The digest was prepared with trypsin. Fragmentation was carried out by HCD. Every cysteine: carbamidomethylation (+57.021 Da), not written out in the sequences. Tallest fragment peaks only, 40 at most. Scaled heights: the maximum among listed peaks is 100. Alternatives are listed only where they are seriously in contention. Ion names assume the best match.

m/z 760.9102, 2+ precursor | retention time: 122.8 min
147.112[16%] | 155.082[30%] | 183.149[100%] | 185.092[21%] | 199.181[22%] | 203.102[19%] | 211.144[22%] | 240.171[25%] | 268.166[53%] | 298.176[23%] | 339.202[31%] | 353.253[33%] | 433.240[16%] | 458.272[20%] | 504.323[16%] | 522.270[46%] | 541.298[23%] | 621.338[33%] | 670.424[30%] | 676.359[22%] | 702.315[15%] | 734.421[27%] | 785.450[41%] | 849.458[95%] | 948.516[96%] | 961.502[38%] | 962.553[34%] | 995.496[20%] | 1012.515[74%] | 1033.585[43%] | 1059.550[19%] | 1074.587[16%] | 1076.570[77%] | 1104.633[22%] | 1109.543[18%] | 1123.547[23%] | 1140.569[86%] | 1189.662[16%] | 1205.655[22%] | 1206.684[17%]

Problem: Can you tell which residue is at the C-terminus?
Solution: R = arginine.

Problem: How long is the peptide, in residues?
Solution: It contains 13 residues.

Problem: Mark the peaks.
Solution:
mz,ion
522.270,y4
621.338,y5 +V
734.421,y6 +L
849.458,y7 +D
1012.515,y8 +Y
1140.569,y9 +Q
268.166,b3 +LGP
458.272,y4-CH4SO
670.424,y6-CH4SO
785.450,y7-CH4SO
948.516,y8-CH4SO
995.496,y8-NH3
1076.570,y9-CH4SO
1123.547,y9-NH3
1189.662,y10-CH4SO
240.171,a3
339.202,internal PIQ

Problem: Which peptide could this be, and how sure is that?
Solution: LGPIQYDLVSLM(ox)R, probability 99%

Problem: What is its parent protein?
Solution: Aminoglycoside phosphotransferase domain-containing protein (AZI87_06320, A0A162GSA1, Bdellovibrio bacteriovorus), residues 220 to 232; number of other genes with the same peptide: 3.